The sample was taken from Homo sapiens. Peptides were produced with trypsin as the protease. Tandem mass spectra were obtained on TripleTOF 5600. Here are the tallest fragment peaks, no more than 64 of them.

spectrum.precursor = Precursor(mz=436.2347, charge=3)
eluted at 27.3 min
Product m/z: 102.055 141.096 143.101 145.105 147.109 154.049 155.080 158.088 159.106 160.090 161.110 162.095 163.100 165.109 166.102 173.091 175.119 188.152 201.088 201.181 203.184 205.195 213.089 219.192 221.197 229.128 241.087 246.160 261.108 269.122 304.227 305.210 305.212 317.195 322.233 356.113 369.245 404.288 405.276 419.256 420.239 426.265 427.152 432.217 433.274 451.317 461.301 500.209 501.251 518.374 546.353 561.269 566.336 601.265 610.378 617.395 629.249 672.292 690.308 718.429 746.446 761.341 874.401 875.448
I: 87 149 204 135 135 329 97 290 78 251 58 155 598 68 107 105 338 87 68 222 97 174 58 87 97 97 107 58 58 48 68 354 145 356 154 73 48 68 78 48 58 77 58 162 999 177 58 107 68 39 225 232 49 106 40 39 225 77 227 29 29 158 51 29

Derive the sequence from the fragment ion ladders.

The precursor sits at m/z 436.2347 with charge 3+, so the neutral mass is 1305.682 Da.

y series, C-terminal residue first, counted from water plus a proton (19.018):
y1 175.119: +156.101 = R
y2 246.160: +71.041 = A
y3 317.195: +71.035 = A
y4 432.217: +115.022 = D
y5 561.269: +129.052 = E
y6 690.308: +129.039 = E
y7 761.341: +71.033 = A
Between the last y ion and the whole peptide (MH+): 545.35 = perhaps L/I + Q, after taking off the terminal +304.21 (order unknown)

b series, reading in from the N-terminus, initial value a proton (1.007):
b1 433.274: +432.267 = Q with the terminal +304.21
b2 546.353: +113.079 = L/I
b3 617.395: +71.042 = A
b4 746.446: +129.051 = E

Match = [+304.2054]-QLAEEDAAR, mass (calc.) = 1305.683 Da. The masses do not tell L from I, so that choice is not read from the ladders.

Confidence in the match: 99%
Labelled peaks: 433.274: b1; 317.195: y3; 175.119: y1; 561.269: y5; 690.308: y6; 546.353: b2; 432.217: y4; 761.341: y7; 305.212: tag ion; 229.128: y2-NH3; 102.055: immonium E; 405.276: a1; 672.292: y6-H2O; 246.160: y2; 617.395: b3; 746.446: b4